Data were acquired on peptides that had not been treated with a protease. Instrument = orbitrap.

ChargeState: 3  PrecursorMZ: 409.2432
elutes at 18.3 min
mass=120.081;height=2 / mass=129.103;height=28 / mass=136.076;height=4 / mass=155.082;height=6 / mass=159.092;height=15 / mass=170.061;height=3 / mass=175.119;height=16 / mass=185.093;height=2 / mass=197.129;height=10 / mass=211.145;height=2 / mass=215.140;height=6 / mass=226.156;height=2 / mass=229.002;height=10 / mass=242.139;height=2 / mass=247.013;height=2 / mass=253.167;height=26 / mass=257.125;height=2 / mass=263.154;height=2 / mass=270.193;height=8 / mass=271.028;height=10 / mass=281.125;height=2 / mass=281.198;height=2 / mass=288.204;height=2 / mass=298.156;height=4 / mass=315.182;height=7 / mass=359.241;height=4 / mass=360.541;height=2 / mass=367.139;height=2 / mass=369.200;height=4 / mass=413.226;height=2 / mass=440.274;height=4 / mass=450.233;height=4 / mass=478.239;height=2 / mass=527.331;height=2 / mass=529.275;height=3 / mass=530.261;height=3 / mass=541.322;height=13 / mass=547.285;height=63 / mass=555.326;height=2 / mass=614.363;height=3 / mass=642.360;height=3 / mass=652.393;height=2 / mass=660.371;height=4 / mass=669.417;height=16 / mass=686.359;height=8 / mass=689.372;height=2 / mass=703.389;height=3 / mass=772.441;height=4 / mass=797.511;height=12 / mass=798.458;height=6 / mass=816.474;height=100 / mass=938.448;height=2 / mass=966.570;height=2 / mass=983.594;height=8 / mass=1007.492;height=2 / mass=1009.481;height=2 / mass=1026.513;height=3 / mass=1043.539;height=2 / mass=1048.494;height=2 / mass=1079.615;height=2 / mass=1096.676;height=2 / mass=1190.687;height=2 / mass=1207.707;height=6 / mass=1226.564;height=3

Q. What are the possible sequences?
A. {"ELWKKTHRK": "99%"}

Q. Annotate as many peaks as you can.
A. 440.27 -> y3 | 541.32 -> y4 | 669.42 -> y5 | 797.51 -> y6 | 983.59 -> y7 | 1096.68 -> y8 | 1079.62 -> b8 | 129.10 -> y1-H2O | 652.39 -> y5-NH3 | 966.57 -> y7-NH3 | 215.14 -> a2 | 159.09 -> imm(W)

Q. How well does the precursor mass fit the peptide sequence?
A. Expected m/z 409.2437; deviation -1.1 ppm.